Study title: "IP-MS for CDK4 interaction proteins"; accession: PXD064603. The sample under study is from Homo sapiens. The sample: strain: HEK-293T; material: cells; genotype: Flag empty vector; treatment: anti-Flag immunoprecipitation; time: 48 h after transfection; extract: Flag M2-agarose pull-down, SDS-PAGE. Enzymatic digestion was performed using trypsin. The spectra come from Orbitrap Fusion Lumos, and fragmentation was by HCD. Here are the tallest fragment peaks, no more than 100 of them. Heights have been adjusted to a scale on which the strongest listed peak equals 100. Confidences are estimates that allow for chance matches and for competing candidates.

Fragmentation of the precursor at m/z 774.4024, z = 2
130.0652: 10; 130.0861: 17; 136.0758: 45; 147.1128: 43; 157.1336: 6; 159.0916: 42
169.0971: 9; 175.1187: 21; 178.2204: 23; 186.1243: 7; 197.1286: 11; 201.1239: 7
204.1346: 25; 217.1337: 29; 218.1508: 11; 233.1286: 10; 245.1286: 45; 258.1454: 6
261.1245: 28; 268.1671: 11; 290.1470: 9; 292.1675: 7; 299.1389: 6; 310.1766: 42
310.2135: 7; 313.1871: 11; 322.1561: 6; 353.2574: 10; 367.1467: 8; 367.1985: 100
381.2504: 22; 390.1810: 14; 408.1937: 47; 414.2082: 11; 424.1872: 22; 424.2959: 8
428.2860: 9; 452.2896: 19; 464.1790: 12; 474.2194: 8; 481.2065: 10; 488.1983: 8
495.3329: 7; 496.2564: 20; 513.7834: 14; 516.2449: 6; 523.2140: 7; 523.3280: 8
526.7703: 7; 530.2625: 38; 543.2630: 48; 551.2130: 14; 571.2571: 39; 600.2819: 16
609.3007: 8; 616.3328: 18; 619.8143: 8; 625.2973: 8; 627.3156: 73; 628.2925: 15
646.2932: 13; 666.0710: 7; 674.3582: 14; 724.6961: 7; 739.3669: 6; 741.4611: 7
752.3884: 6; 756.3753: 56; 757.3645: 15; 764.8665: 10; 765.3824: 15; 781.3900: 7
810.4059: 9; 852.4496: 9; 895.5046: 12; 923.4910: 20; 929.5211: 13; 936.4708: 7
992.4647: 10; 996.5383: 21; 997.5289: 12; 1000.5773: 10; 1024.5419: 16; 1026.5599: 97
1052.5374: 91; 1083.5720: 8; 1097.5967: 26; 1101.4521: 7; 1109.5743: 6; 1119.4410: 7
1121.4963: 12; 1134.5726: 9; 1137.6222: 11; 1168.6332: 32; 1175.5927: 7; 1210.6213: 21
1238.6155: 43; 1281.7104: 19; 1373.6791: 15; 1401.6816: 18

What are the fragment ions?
{"b10": 1052.5374, "int. PTIEW": 627.3156, "imm(Y)": 136.0758, "y1": 147.1128, "b11": 1238.6155, "imm(W)": 159.0916, "y2": 310.1766, "int. TIEW": 530.2625, "a11": 1210.6213, "b9": 923.4910, "y3": 496.2564, "b12": 1401.6816, "y1-NH3": 130.0861, "a10": 1024.5419, "a12": 1373.6791, "prec-H2O^2": 765.3824, "y11^2": 674.3582, "a9": 895.5046, "b4": 414.2082, "b8": 810.4059, "y9": 1134.5726, "b11^2": 619.8143, "y4": 625.2973, "y2-H2O": 292.1675, "y7": 936.4708, "b10^2": 526.7703}

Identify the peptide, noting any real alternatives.
AEGRPTPTIEWYK
Estimated confidence: probable, 90%
Alternatives: nothing close